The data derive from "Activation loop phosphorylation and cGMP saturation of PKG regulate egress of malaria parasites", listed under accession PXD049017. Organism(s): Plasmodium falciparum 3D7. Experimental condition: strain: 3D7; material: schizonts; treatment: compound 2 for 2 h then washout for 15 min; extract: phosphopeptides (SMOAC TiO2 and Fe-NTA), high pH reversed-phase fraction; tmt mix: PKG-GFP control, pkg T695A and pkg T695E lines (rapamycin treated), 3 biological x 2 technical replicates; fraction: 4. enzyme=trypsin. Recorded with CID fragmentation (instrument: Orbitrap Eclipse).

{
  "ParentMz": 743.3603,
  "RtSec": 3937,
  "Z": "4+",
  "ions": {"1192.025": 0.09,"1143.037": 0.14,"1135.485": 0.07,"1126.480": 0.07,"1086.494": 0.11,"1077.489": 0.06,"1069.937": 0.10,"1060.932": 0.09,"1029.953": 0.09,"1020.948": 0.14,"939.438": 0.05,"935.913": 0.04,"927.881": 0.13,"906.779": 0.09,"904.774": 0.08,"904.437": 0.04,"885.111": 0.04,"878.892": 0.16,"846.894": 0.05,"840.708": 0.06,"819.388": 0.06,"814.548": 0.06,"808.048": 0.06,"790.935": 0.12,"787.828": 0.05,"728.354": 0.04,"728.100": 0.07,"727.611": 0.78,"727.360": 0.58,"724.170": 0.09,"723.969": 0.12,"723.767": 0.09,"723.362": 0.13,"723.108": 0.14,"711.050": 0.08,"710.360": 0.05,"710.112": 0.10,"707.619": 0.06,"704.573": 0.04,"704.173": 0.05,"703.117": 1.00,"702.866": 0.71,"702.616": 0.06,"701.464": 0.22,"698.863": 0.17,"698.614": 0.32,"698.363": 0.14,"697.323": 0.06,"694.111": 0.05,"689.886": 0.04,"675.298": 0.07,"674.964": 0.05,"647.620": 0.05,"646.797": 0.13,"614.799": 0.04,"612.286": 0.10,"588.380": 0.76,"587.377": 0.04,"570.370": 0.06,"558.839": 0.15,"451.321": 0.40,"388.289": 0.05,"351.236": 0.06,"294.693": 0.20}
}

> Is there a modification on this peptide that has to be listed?
Yes. To be listed: a TMTpro tag on the N-terminus, oxidation on M1, phosphorylation on S8 and a TMTpro tag on K19.

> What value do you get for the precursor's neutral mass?
Evaluating 4 × (m/z − 1.00728) gives 2969.412 Da.

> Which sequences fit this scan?
[TMTpro]-M[Oxidation]RNEENES[Phospho]TTFDNSTLIHK[TMTpro]
Estimated probability: 98%

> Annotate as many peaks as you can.
294.693 [y2^2]; 351.236 [y3^2]; 451.321 [y1]; 558.839 [y7^2]; 570.370 [y2-H2O]; 588.380 [y2]; 612.286 [b7^2]; 646.797 [b8-H3PO4^2]; 689.886 [y9^2]; 697.323 [b9-H3PO4^2]; 701.464 [y3]; 727.360 [precursor-CH4SO^4]; 727.611 [precursor-CH4SO^4+i]; 787.828 [b10-H2O^2]; 790.935 [y11^2]; 814.548 [y4]; 840.708 [b18^3]; 878.892 [b12-H3PO4^2]; 927.881 [b12^2]; 935.913 [b13-H3PO4^2]; 1029.953 [b15-H3PO4^2]; 1069.937 [b15-H2O^2]; 1077.489 [b6-NH3]; 1086.494 [b16-H3PO4^2]; 1126.480 [b16-H2O^2]; 1135.485 [b16^2]; 1143.037 [b17-H3PO4^2]; 1192.025 [b17^2]

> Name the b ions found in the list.
b7, b12, b16, b17 and b18.

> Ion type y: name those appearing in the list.
y1, y2, y3, y4, y7, y9 and y11.

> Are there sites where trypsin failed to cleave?
1, on the C-terminal side of R2.